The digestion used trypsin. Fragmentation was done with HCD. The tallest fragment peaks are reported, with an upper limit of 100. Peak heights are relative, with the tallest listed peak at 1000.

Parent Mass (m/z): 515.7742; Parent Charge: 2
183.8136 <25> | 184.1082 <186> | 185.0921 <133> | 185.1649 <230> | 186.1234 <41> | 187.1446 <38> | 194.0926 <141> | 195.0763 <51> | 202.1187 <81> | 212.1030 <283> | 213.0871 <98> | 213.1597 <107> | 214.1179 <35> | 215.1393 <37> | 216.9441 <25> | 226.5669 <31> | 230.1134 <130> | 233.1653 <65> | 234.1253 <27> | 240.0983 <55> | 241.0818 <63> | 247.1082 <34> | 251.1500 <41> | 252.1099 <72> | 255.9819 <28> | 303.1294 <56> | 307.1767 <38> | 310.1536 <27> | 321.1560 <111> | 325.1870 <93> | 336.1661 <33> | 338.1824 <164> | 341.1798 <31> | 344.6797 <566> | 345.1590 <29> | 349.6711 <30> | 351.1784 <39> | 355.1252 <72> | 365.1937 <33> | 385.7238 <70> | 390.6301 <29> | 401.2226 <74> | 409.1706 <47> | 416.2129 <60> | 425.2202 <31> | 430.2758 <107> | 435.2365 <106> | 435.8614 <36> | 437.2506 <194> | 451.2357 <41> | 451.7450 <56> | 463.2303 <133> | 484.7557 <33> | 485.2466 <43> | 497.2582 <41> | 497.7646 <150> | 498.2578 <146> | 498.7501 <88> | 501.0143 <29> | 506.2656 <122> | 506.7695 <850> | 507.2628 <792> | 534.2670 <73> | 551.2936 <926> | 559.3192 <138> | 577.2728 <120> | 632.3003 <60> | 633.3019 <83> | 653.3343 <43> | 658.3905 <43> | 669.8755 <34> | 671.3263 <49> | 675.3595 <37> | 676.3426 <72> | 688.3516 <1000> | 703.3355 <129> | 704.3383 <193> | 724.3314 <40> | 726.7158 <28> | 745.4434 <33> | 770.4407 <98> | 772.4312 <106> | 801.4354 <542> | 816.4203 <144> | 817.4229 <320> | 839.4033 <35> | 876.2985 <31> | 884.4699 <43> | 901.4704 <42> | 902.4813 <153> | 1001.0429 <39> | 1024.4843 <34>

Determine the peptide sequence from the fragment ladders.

Precursor m/z = 515.7742, charge = 2+, neutral mass = 1029.534 Da.

y fragments, read from the C-terminus, starting with one water and one proton (19.018):
y2 338.1824: +319.1646 = a gap that may be R + Y (this step gives no order)
y3 437.2506: +99.0682 = V
y4 551.2936: +114.0430 = N
y5 688.3516: +137.0580 = H
y6 801.4354: +113.0838 = L/I
y7 902.4813: +101.0459 = T
Difference between MH+ and the last y ion: 128.06 = Q

So far the sequence reads QTLHNV<319.1646>, with masses in place of the unread parts. L stands for leucine or isoleucine, which have the same mass.

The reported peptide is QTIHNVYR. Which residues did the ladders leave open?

YR weighs 319.164, for the gap of 319.1646.
Calculated mass 1029.536 Da; observed 1029.534 Da.

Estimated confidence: 99%
Peak identities: 688.3516: y5, 551.2936: y4, 506.7695: precursor-H2O++, 507.2628: precursor-NH3++, 344.6797: y5++, 801.4354: y6, 212.1030: b2-H2O, 437.2506: y3, 338.1824: y2, 902.4813: y7, 463.2303: b4-NH3, 230.1134: b2, 577.2728: b5-NH3, 321.1560: y2-NH3, 213.0871: b2-NH3, 325.1870: b3-H2O, 202.1187: a2, 401.2226: y6++, 534.2670: y4-NH3, 676.3426: b6-NH3, 252.1099: int(HN), 451.7450: y7++, 671.3263: y5-NH3, 884.4699: y7-H2O, 186.1234: int(NV-CO), 251.1500: int(IH), 351.1784: int(HNV), 187.1446: int(TI-CO), 215.1393: int(TI), 675.3595: b6-H2O, 214.1179: int(NV), 839.4033: b7-NH3, 365.1937: int(IHN), 336.1661: y5-NH3++